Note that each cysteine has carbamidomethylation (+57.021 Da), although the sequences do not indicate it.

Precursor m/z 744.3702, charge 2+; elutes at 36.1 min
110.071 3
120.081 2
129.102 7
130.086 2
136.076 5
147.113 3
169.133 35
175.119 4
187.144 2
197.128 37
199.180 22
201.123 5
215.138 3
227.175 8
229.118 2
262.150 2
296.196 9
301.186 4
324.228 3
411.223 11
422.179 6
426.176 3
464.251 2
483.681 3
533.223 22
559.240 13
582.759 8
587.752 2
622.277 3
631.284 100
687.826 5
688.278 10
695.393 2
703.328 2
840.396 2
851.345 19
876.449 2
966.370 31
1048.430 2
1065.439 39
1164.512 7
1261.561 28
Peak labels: 175.119 y1 +R | 262.150 y2 +S | 422.179 y3 +C | 559.240 y4 +H | 688.278 y5 +E | 851.345 y6 +Y | 426.176 y6²⁺ | 966.370 y7 +D | 1065.439 y8 +V | 533.223 y8²⁺ | 1164.512 y9 +V | 582.759 y9²⁺ | 1261.561 y10 +P | 631.284 y10²⁺ | 687.826 y11²⁺ +L | 227.175 b2 +LL | 324.228 b3 +P | 622.277 y10-H2O²⁺ | 199.180 a2 | 169.133 int. PV-CO | 197.128 int. PV | 296.196 int. PVV | 411.223 int. PVVD | 703.328 int. PVVDYE | 110.071 imm(H) | 136.076 imm(Y)
Sequences that fit:
* LLPVVDYEHCSR	0.99
Modified residues: only the fixed ones | Chemical formula: C65H102N18O20S | Calculated mass: 1486.7238 Da | Error: +1.3 ppm | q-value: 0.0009 | Species: Homo sapiens | Precursor neutral mass: 1486.726 Da | Cleavage: one end was not made by the enzyme

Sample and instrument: The proteins had been digested by trypsin.